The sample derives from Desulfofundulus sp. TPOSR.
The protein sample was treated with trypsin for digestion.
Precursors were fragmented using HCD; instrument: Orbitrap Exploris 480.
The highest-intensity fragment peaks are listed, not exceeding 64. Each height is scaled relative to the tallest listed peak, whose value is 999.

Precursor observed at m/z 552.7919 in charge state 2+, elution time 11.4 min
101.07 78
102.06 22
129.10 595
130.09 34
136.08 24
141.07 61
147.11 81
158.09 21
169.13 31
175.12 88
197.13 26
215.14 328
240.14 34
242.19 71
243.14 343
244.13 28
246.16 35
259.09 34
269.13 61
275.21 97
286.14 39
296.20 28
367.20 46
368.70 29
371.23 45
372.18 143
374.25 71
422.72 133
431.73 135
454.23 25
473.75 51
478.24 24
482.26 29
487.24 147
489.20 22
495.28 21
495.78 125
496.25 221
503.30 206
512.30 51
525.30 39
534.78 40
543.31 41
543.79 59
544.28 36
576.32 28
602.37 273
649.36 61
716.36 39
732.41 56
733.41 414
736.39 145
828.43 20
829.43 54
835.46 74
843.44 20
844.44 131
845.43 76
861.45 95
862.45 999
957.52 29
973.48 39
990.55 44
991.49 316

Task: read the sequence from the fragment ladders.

A precursor at m/z 552.7919 with charge 2+ means a neutral mass of 1103.569 Da.

y fragments, read from the C-terminus, starting with one water and one proton (19.018):
y1 175.12: +156.10 = R
y2 246.16: +71.04 = A
y3 374.25: +128.09 = K
y4 503.30: +129.05 = E
y5 602.37: +99.07 = V
y6 733.41: +131.04 = M
y7 862.45: +129.04 = E
y8 991.49: +129.04 = E
MH+ exceeds the last y ion by 113.09, corresponding to L/I

Reading the b ions from the N-terminus, with a proton (1.007) as the start:
b2 243.14: +242.13 = a gap consistent with E + L/I, or K + N
b3 372.18: +129.04 = E

IEEMVEKAR is the matched peptide, and its calculated mass is 1103.564 Da. The masses do not tell L from I, so that choice is not read from the ladders.

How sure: very high, 99%
Peaks accounted for: 102.06 is immonium E, 158.09 is y1-NH3, 175.12 is y1, 215.14 is a2, 243.14 is b2, 246.16 is y2, 259.09 is EE internal, 367.20 is y6++, 372.18 is b3, 374.25 is y3, 422.72 is y7-H2O++, 431.73 is y7++, 487.24 is y8-H2O++, 489.20 is EEMV internal, 496.25 is y8++, 503.30 is y4, 544.28 is precursor-NH3++, 602.37 is y5, 733.41 is y6, 844.44 is y7-H2O, 845.43 is y7-NH3, 862.45 is y7, 973.48 is y8-H2O, 991.49 is y8